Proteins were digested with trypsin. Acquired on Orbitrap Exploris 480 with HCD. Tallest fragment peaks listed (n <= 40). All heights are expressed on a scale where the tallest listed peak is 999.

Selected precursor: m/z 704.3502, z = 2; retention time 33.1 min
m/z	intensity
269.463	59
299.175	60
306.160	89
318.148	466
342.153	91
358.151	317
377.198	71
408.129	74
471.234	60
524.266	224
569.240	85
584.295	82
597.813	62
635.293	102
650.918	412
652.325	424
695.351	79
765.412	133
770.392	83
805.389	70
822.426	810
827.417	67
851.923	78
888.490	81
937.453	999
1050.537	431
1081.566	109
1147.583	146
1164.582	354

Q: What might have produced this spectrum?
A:
* GWNLDGIQFAMR: 0.90

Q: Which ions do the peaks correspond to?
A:
| m/z | ion |
|---|---|
| 306.16 | y2 |
| 358.15 | b3 |
| 377.20 | y3 |
| 471.23 | b4 |
| 524.27 | y4 |
| 569.24 | b5-NH3 |
| 635.29 | y5-NH3 |
| 652.33 | y5 |
| 765.41 | y6 |
| 822.43 | y7 |
| 937.45 | y8 |
| 1050.54 | y9 |
| 1164.58 | y10 |

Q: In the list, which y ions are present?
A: y2, y3, y4, y5, y6, y7, y8, y9 and y10.